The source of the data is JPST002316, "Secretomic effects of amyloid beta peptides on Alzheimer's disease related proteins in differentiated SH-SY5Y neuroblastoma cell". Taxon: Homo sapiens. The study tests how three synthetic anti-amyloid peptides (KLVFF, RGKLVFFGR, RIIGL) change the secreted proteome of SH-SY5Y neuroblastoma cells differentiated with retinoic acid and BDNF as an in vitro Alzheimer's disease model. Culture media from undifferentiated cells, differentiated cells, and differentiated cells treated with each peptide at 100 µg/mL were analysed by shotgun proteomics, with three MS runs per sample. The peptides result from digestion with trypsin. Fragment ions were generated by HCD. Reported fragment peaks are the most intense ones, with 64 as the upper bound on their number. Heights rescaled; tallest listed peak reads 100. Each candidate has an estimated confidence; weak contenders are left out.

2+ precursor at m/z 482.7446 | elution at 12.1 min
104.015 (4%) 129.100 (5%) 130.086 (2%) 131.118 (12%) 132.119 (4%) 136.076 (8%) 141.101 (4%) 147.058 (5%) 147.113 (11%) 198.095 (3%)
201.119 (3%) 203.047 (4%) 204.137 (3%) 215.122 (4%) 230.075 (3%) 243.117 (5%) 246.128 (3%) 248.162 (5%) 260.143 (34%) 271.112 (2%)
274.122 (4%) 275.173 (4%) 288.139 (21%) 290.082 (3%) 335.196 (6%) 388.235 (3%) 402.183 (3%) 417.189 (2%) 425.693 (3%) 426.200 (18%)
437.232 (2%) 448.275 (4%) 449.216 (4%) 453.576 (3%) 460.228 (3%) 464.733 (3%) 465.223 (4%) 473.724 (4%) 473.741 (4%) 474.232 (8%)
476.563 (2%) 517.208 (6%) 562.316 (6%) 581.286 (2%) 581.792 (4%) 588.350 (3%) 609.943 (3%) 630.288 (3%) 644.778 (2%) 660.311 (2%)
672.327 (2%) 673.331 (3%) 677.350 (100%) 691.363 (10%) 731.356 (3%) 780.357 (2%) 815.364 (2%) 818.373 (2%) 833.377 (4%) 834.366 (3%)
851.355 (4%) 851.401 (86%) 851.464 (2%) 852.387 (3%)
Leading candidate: LC(pam)DNLSTK (prob. 0.90)
Mass error: +5.3 ppm | Intensity explained: 68% | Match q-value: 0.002 | Measured neutral mass: 963.475 Da | Order not shown by the fragments: none
Peak annotations:
104.015 (4%)(unknown) 129.100 (5%)(unknown) 130.086 (2%)(y1-NH3) 131.118 (12%)(unknown) 132.119 (4%)(unknown) 136.076 (8%)(unknown) 141.101 (4%)(unknown) 147.058 (5%)(unknown) 147.113 (11%)(y1) 198.095 (3%)(unknown)
201.119 (3%)(unknown) 203.047 (4%)(unknown) 204.137 (3%)(unknown) 215.122 (4%)(unknown) 230.075 (3%)(int(DN)) 243.117 (5%)(unknown) 246.128 (3%)(unknown) 248.162 (5%)(y2) 260.143 (34%)(a2) 271.112 (2%)(unknown)
274.122 (4%)(unknown) 275.173 (4%)(unknown) 288.139 (21%)(b2) 290.082 (3%)(int(C(pam)D)) 335.196 (6%)(y3) 388.235 (3%)(unknown) 402.183 (3%)(unknown) 417.189 (2%)(y7-H2O++) 425.693 (3%)(unknown) 426.200 (18%)(y7++)
437.232 (2%)(unknown) 448.275 (4%)(y4) 449.216 (4%)(unknown) 453.576 (3%)(unknown) 460.228 (3%)(unknown) 464.733 (3%)(unknown) 465.223 (4%)(unknown) 473.724 (4%)(unknown) 473.741 (4%)(precursor-H2O++) 474.232 (8%)(precursor-NH3++)
476.563 (2%)(unknown) 517.208 (6%)(b4) 562.316 (6%)(y5) 581.286 (2%)(unknown) 581.792 (4%)(unknown) 588.350 (3%)(unknown) 609.943 (3%)(unknown) 630.288 (3%)(b5) 644.778 (2%)(unknown) 660.311 (2%)(y6-NH3)
672.327 (2%)(unknown) 673.331 (3%)(unknown) 677.350 (100%)(y6) 691.363 (10%)(unknown) 731.356 (3%)(unknown) 780.357 (2%)(unknown) 815.364 (2%)(unknown) 818.373 (2%)(b7) 833.377 (4%)(y7-H2O) 834.366 (3%)(y7-NH3)
851.355 (4%)(unknown) 851.401 (86%)(y7) 851.464 (2%)(unknown) 852.387 (3%)(unknown)